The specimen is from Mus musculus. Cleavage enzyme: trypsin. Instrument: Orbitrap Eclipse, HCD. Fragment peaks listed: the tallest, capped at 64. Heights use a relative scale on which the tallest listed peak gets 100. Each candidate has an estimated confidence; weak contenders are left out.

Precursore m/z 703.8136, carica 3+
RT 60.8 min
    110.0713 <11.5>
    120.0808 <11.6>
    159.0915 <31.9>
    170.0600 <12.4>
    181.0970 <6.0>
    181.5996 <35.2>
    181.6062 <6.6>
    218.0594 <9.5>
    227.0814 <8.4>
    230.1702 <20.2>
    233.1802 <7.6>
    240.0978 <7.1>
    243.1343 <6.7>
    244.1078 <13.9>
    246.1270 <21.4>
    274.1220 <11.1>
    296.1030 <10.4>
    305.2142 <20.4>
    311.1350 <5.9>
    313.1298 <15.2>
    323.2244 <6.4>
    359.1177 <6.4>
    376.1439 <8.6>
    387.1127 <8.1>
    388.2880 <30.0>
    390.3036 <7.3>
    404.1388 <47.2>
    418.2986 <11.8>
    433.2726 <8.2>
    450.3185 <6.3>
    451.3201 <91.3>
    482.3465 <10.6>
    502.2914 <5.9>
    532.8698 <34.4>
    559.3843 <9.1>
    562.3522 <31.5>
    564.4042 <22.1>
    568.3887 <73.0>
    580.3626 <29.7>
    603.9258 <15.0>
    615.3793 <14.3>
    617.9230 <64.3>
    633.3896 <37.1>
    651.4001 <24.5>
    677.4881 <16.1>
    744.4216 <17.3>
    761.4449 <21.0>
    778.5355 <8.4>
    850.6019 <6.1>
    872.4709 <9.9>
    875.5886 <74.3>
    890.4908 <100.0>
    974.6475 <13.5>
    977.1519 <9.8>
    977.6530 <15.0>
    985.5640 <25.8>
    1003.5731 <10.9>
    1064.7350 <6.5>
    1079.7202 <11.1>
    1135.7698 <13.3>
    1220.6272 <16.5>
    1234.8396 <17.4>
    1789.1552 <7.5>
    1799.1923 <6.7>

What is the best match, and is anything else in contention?
(+304.21)-LK(+304.21)ITAVPTLLK(+304.21)
P(correct): 99%

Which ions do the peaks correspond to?
451.3201	y1+
564.4042	y2+
677.4881	y3+
778.5355	y4+
875.5886	y5+
418.2986	b1+
850.6019	b2+
482.3465	b3++
1064.7350	b4+
532.8698	b4++
1135.7698	b5+
568.3887	b5++
1234.8396	b6+
617.9230	b6++
559.3843	b5-H2O++
390.3036	a1+
305.2142	tag ion